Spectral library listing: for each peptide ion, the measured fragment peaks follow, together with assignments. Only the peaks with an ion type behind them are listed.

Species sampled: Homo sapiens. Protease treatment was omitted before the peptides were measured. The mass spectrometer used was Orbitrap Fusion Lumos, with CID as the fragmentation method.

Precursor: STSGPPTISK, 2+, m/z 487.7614
786.436   100.0 [y8], 384.716   60.0 [y8-H2O++], 642.382   34.4 [y6], 699.404   33.0 [y7], 393.721   19.6 [y8++]
189.087   17.8 [b2], 315.130   11.4 [b4-H2O], 258.108   8.9 [b3-H2O], 321.694   8.8 [y6++], 234.145   7.1 [y2]
161.092   6.1 [a2], 333.140   4.9 [b4], 545.327   4.6 [y5], 768.426   4.5 [y8-H2O], 741.376   3.7 [b8]
171.077   3.1 [b2-H2O], 347.228   3.0 [y3], 444.247   2.7 [y9++], 723.368   2.3 [b8-H2O]
P(correct): 99%

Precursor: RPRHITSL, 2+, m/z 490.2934
424.746   100.0 [b7++], 823.478   59.5 [y7], 726.426   58.7 [y6], 254.161   55.8 [b2], 570.324   45.7 [y5]
416.234   29.2 [b7-NH3++], 643.377   27.1 [b5-NH3], 410.261   27.1 [b3], 372.717   25.0 [b6-NH3++], 530.294   21.1 [b4-NH3]
415.740   14.5 [b7-H2O++], 219.134   14.0 [y2], 392.251   11.9 [b3-H2O], 372.224   11.4 [b6-H2O++], 381.231   9.6 [b6++]
393.234   9.3 [b3-NH3], 330.706   8.7 [b5++], 744.426   8.5 [b6-NH3], 552.314   8.5 [y5-H2O], 274.164   8.2 [b4++]
322.192   4.4 [b5-NH3++]
P(correct): 99%